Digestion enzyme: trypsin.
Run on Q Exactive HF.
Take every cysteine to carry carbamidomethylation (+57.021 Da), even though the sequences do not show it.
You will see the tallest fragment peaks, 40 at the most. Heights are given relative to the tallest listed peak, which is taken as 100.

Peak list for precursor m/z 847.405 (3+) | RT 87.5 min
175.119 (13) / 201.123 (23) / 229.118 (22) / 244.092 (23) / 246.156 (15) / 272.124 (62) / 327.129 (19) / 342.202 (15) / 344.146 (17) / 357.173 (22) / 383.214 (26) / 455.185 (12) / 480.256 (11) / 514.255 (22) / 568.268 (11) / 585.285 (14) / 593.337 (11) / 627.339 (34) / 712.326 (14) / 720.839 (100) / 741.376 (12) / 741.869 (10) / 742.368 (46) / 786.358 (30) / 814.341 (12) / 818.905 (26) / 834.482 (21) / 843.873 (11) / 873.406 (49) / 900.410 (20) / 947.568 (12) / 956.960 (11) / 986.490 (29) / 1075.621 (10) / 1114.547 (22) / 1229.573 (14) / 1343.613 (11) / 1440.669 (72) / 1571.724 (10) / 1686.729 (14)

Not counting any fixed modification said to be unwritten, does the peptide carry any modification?
The answer is no.

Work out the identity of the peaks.
175.119: y1 +R, 246.156: y2 +A, 383.214: y3 +H, 514.255: y4 +M, 627.339: y5 +L, 742.368: y6 +D, 873.406: y7 +M, 986.490: y8 +L, 1114.547: y9 +Q, 1229.573: y10 +D, 1343.613: y11 +N, 1440.669: y12 +P, 720.839: y12^2, 1571.724: y13 +M, 786.358: y13^2, 1686.729: y14 +D, 843.873: y14^2, 900.410: y15^2 +L, 956.960: y16^2 +L, 272.124: b3 +GVD, 741.376: b7, 712.326: y12-NH3^2, 201.123: internal-DL-CO, 229.118: internal-DL, 244.092: internal-DQ, 327.129: internal-PND, 342.202: internal-LLD, 344.146: internal-DLD, 455.185: internal-PNDQ, 568.268: internal-PNDQL

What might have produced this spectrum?
GVDLDQLLDMPNDQLMDLMHAR
Confidence: 99%

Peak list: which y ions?
y1, y2, y3, y4, y5, y6, y7, y8, y9, y10, y11, y12, y13, y14, y15 and y16.

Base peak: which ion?
The ion y12^2 accounts for m/z 720.839: the last 12 residues (PNDQLMDLMHAR), charge 2+.

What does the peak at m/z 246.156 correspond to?
The signal at m/z 246.156 corresponds to y2, namely the last 2 residues (AR), charge 1+.